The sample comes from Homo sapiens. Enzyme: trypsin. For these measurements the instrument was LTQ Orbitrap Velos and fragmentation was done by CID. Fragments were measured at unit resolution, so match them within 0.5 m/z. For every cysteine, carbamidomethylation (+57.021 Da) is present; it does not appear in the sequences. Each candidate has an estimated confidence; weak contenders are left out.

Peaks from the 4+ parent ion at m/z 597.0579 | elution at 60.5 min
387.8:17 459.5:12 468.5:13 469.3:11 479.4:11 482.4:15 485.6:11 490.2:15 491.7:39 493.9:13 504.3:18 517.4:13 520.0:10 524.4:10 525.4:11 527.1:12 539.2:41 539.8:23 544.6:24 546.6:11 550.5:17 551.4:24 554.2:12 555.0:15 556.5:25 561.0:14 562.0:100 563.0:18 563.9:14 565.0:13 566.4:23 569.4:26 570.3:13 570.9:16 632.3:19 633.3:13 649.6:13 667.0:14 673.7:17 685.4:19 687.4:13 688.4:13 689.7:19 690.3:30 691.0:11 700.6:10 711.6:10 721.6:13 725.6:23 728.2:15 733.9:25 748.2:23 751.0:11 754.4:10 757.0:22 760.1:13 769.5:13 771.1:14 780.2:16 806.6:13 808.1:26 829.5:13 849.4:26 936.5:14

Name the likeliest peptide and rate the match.
SVDK[+8.0142]QHAVINYDASTDEHLVK[+8.0142] (0.99)

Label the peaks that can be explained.
504.3 y4 | 748.2 y6 | 849.4 y7 | 936.5 y8 | 562.0 y10²⁺ | 700.6 y12²⁺ | 757.0 y13²⁺ | 806.6 y14²⁺ | 387.8 b7²⁺ | 632.3 b11²⁺ | 690.3 b12²⁺ | 725.6 b13²⁺

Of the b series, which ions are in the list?
b7, b11, b12 and b13.